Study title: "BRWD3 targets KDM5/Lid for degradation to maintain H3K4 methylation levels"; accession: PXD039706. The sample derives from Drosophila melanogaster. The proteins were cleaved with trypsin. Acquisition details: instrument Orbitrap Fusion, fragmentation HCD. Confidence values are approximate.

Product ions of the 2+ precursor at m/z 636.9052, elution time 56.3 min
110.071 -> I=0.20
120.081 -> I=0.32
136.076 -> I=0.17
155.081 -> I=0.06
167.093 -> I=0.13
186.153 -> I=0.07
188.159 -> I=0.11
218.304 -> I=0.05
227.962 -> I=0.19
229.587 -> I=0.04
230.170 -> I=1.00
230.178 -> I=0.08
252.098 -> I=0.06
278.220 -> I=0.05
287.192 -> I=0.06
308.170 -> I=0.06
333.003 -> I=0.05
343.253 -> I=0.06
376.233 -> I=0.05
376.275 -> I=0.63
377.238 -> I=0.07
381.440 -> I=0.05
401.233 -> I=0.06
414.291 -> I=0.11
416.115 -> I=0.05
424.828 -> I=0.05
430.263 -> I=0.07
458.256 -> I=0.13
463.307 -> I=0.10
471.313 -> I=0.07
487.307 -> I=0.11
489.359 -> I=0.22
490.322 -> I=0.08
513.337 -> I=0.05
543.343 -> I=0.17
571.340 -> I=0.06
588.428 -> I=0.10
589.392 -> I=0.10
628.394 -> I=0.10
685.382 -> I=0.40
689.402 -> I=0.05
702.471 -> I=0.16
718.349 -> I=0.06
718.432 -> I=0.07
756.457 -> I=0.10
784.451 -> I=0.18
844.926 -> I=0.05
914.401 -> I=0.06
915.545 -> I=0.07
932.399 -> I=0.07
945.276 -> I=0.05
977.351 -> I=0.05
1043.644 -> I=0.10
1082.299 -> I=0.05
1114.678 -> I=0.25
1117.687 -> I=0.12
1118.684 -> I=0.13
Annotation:
376.275: y1
489.359: y2
588.428: y3
702.471: y4
287.192: b1
401.233: b2
458.256: b3
571.340: b4
685.382: b5
784.451: b6
430.263: a3
543.343: a4
756.457: a6
628.394: parent-NH3(2+)
230.170: tag ion
Candidates, best first:
1. [TMT6plex]-GNGINVLK[TMT6plex] (confidence 99%)
Modifications: a TMT 6/10/11-plex tag on the N-terminus and a TMT 6/10/11-plex tag on K8; Precursor mass error: -0.7 ppm; Share of listed intensity explained: 47%; Bonds covered: 7 of 7; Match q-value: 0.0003; Source protein: GH25190p (SCaMC, Q8MR46); Organism: Drosophila melanogaster; Order taken from the database: none